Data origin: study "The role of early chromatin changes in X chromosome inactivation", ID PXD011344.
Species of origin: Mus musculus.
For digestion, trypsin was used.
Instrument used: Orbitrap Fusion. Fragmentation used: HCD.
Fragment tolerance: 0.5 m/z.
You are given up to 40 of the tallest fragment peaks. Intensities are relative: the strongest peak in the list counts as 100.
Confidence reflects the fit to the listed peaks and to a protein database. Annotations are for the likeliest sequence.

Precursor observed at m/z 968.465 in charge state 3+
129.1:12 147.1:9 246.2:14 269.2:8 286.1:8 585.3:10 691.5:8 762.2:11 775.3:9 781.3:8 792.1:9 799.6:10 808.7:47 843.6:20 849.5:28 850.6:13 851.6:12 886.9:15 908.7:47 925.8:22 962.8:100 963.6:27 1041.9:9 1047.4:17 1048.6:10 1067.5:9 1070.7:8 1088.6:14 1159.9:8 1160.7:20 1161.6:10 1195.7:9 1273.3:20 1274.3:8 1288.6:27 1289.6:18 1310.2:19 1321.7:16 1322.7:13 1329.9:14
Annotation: y1 at 147.1, y2 at 246.2, y9 at 1067.5, y10 at 1195.7, y12++ at 691.5, y14++ at 808.7, y20++ at 1159.9, y24+++ at 925.8, b2 at 286.1, b5 at 585.3, b9 at 1047.4, b11 at 1288.6, b13++ at 762.2, b19++ at 1070.7, b22++ at 1273.3, b22+++ at 849.5, b23++ at 1329.9, b23+++ at 886.9, y1-H2O at 129.1, y14-H2O++ at 799.6, b2-NH3 at 269.2, b9 iso1 at 1048.6, b11 iso1 at 1289.6
Proposed sequence: ERPSDEEGFLQPHGEKSSENYQIVK, confident, 99%
Modified residues: none
Chemical formula: C125H191N35O45
Monoisotopic mass: 2902.3733 Da
Explained intensity: 49%
Backbone bonds with an ion: 12 of 24
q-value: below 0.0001
Protein: Inositol 1,4,5-trisphosphate-gated calcium channel ITPR3 (Itpr3, P70227)
Position in protein: 1149-1173
Precursor neutral mass: 2902.373 Da
Residues the ladder does not order: P3-D5, E6-F9, L10-Q11, P12-H13, G14-E15, S17-E19, N20-Q22